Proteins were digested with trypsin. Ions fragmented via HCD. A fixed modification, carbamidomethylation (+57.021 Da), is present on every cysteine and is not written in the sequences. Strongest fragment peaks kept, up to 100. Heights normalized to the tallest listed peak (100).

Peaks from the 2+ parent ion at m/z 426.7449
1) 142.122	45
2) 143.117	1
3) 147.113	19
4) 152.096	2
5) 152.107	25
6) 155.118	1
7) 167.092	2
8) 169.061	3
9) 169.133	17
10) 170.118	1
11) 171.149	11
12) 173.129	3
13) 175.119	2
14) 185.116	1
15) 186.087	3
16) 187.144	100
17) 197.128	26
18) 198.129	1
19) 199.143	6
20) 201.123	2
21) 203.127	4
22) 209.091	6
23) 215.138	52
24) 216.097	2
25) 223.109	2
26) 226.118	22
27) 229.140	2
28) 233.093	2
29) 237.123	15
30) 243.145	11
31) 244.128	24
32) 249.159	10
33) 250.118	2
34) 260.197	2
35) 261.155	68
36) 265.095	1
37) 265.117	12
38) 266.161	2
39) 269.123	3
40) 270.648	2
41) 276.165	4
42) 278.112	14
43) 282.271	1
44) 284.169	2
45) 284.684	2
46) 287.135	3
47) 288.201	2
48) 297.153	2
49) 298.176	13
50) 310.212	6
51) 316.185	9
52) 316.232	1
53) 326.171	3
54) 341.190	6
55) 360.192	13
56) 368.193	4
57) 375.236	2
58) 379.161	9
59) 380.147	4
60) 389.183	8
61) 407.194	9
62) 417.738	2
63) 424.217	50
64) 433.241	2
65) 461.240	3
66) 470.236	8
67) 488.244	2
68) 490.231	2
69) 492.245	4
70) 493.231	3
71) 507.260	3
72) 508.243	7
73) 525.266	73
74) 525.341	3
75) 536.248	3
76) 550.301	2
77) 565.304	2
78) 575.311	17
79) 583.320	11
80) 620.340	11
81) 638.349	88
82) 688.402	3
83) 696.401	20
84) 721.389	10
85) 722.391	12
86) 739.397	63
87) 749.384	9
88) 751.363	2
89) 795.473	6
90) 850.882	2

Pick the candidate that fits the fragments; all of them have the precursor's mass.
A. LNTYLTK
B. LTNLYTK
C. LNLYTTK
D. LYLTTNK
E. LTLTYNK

Candidate E. The counts of b and y ions that match are 3 for A, 4 for B, 2 for C, 3 for D and 7 for E.

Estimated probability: 0.99
Identified fragments:
187.144	a_2
638.349	y_5
525.266	y_4
261.155	y_2
739.397	y_6
215.138	b_2
424.217	y_3
197.128	b_2-H2O
244.128	y_2-NH3
147.113	y_1
237.123	internal-TY-CO
278.112	internal-YN
298.176	internal-TLT-H2O
265.117	internal-TY
620.340	y_5-H2O
243.145	y_2-H2O
721.389	y_6-H2O
316.185	internal-TLT
407.194	y_3-NH3
379.161	internal-TYN
508.243	y_4-NH3
310.212	b_3-H2O
492.245	internal-LTYN
507.260	y_4-H2O
250.118	internal-YN-CO
417.738	parent-H2O(2+)